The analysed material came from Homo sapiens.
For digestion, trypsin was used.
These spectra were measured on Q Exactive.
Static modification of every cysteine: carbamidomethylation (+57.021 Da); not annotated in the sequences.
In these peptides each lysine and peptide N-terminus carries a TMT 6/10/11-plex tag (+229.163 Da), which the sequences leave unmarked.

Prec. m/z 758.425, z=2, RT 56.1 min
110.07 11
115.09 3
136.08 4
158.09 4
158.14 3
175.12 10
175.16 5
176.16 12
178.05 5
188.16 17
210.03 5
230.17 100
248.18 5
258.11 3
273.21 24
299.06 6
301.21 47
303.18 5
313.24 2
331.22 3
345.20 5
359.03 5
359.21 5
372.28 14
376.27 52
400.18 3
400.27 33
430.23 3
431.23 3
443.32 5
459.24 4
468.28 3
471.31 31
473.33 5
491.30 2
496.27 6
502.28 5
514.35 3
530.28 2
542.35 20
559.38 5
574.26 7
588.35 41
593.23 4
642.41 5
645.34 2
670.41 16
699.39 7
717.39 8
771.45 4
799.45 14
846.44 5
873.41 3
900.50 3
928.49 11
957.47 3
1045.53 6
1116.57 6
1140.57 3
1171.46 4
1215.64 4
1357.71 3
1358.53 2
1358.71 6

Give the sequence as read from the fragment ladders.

The neutral mass of the precursor (m/z 758.425, 2+) is 1514.835 Da.

y ladder (C-terminus first), start = water + proton (19.018):
y1 376.27: +357.25 = K(+229.16)
y2 491.30: +115.03 = D
y3 588.35: +97.05 = P
y4 717.39: +129.04 = E
y5 846.44: +129.05 = E
y7 1045.53: +199.09 = a mass that would fit A + Q
y8 1116.57: +71.04 = A
y9 1215.64: +99.07 = V
MH+ exceeds the last y ion by 300.20, corresponding to A with the terminal +229.16

Reading from the N-terminal end, the b series starts at a proton (1.007):
b1 301.21: +300.20 = A with the terminal +229.16
b2 400.27: +99.06 = V
b3 471.31: +71.04 = A
b4 542.35: +71.04 = A
b5 670.41: +128.06 = Q
b6 799.45: +129.04 = E
b7 928.49: +129.04 = E
b9 1140.57: +212.08 = a mass that would fit D + P
Remainder from the last b ion to MH+ minus water: 357.26 = K(+229.16)

The sequence assigned to this spectrum is AVAAQEEPDK, and its computed mass is 1514.835 Da.

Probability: 99%
Marked peaks: 376.27 -> y1, 491.30 -> y2, 588.35 -> y3, 717.39 -> y4, 846.44 -> y5, 1045.53 -> y7, 1116.57 -> y8, 1215.64 -> y9, 301.21 -> b1, 400.27 -> b2, 471.31 -> b3, 542.35 -> b4, 670.41 -> b5, 799.45 -> b6, 928.49 -> b7, 1140.57 -> b9, 699.39 -> y4-H2O, 957.47 -> y6-NH3, 273.21 -> a1, 372.28 -> a2, 443.32 -> a3, 514.35 -> a4, 642.41 -> a5, 771.45 -> a6, 900.50 -> a7, 258.11 -> int. QE, 400.18 -> int. AAQE, 230.17 -> intact tag